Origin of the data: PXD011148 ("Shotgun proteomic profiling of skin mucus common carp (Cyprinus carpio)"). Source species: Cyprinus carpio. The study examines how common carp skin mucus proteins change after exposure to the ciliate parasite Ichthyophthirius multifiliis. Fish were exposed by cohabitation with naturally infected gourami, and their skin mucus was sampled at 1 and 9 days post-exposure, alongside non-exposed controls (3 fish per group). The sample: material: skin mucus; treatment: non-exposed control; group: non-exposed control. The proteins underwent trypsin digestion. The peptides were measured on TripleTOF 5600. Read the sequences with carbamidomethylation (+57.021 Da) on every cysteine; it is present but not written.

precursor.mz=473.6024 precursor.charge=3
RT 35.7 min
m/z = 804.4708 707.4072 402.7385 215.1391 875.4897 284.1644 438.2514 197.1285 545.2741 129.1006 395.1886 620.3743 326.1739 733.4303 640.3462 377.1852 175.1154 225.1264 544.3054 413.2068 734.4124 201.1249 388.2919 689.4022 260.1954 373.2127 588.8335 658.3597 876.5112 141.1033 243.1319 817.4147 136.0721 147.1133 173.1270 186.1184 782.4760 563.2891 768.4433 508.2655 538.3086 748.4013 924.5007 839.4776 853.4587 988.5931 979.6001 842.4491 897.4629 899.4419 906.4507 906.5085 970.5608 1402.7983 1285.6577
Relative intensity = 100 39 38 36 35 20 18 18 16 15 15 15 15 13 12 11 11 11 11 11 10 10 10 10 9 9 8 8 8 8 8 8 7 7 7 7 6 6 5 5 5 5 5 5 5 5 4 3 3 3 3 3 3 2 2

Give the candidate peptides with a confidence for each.
EITSLAPSTMKIK, firm

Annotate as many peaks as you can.
147.1133: y1 +K; 260.1954: y2 +I; 388.2919: y3 +K; 620.3743: y5 +TM; 707.4072: y6 +S; 804.4708: y7 +P; 402.7385: y7(2+); 875.4897: y8 +A; 438.2514: y8(2+); 988.5931: y9 +L; 538.3086: y10(2+) +S; 588.8335: y11(2+) +T; 243.1319: b2 +EI; 544.3054: b5 +TSL; 129.1006: y1-18; 689.4022: y6-18; 970.5608: y9-18; 225.1264: b2-18; 326.1739: b3-18; 413.2068: b4-18; 215.1391: a2; 545.2741: PSTMK internal; 658.3597: PSTMKI internal